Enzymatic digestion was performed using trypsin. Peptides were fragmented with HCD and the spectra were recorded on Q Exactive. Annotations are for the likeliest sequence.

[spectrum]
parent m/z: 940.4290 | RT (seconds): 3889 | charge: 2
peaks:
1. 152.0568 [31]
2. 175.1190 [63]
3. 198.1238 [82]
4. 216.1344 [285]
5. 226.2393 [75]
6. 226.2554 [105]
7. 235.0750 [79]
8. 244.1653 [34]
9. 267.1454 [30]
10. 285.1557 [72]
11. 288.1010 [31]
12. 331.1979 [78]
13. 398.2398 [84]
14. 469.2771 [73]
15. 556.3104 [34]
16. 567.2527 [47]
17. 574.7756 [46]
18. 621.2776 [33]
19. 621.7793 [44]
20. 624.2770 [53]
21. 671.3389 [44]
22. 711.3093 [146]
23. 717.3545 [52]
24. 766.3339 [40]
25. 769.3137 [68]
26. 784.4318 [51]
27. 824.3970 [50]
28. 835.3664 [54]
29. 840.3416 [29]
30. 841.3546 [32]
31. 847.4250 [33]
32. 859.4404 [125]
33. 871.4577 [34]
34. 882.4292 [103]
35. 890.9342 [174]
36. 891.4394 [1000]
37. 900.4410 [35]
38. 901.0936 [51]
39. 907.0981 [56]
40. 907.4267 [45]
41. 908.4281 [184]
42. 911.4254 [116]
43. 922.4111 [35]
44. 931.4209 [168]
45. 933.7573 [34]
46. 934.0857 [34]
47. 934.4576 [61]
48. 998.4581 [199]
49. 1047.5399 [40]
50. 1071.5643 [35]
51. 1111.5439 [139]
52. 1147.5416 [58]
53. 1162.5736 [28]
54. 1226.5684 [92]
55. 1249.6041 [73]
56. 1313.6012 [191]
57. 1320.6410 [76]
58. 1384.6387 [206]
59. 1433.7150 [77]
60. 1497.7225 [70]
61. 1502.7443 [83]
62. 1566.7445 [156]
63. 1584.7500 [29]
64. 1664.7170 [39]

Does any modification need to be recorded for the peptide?
Yes, it carries phosphorylation on S3 and oxidation on M14.

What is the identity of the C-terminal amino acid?
Arginine, R.

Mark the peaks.
175.12 (y1); 198.12 (b2-H2O); 216.13 (b2); 235.08 (int. SM(ox)); 285.16 (b3-H3PO4); 398.24 (b4-H3PO4); 469.28 (b5-H3PO4); 556.31 (b6-H3PO4); 567.25 (b5); 624.28 (y5); 671.34 (b7-H3PO4); 711.31 (y6); 769.31 (b7); 824.40 (y7); 847.43 (y8-CH4SO); 871.46 (b9-H3PO4); 891.44 (parent-H3PO4^2+); 908.43 (parent-CH4SO^2+); 911.43 (y8); 931.42 (parent-H2O^2+); 934.46 (y9-CH4SO); 998.46 (y9); 1047.54 (y10-CH4SO); 1071.56 (b11-H3PO4); 1111.54 (y10); 1162.57 (y11-CH4SO); 1226.57 (y11); 1249.60 (y12-CH4SO); 1313.60 (y12); 1320.64 (y13-CH4SO); 1384.64 (y13); 1433.72 (y14-CH4SO); 1497.72 (y14); 1566.74 (y15-H3PO4); 1664.72 (y15)

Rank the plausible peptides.
- SKS(ph)IASDLSSLSSM(ox)QSR: fairly high

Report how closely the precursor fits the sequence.
We calculate m/z 940.4270, so the error is +2.1 ppm.